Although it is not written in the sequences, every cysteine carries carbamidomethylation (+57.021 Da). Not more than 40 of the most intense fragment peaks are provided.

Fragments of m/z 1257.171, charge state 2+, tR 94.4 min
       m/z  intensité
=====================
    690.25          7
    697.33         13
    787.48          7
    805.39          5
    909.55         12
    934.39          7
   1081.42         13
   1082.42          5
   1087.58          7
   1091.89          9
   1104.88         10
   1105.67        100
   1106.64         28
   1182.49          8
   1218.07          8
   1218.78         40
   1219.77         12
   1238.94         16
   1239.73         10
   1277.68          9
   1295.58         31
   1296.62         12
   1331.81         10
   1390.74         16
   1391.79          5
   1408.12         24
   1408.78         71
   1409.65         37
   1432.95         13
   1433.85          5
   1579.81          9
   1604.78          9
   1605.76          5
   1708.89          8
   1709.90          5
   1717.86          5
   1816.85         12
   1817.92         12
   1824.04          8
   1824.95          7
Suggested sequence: AMESHK[Label:13C(6)]DEFTIIPVLVGALSESK[Label:13C(6)]
Probability correct: 99%
Theoretical neutral mass: 2512.3286 Da; Bonds covered: 11 of 22; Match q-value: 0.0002; From protein: Protein MEMO1 (Memo1, Q91VH6); Protein positions: 143-165; Organism: Mus musculus; Measured neutral mass: 2512.327 Da
What each peak is: 697.33 = y7+, 909.55 = y9+, 1105.67 = y11+, 1218.78 = y12+, 1331.81 = y13+, 1432.95 = y14+, 1579.81 = y15+, 1708.89 = y16+, 1824.04 = y17+, 1091.89 = y20++, 690.25 = b6+, 805.39 = b7+, 934.39 = b8+, 1081.42 = b9+, 1182.49 = b10+, 1295.58 = b11+, 1408.78 = b12+, 1604.78 = b14+, 1717.86 = b15+, 1816.85 = b16+, 1087.58 = y11-H2O+, 787.48 = b7-H2O+, 1277.68 = b11-H2O+, 1390.74 = b12-H2O+, 1082.42 = b9+ iso1, 1106.64 = y11+ iso1, 1219.77 = y12+ iso1, 1296.62 = b11+ iso1, 1409.65 = b12+ iso1, 1433.85 = y14+ iso1, 1605.76 = b14+ iso1, 1709.90 = y16+ iso1, 1817.92 = b16+ iso1, 1824.95 = y17+ iso1

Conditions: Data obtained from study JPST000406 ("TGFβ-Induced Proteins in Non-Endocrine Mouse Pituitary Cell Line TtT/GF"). The biological source of the sample is Mus musculus. Recorded for this sample: strain: TtT/GF; material: cultured cells; silac mix: vehicle (light) and SB431542 TGFβ receptor I inhibitor (heavy); fraction: fraction 5. Proteins were cut into peptides with trypsin. Data acquired on LTQ Orbitrap. Fragment tolerance: 0.5 m/z.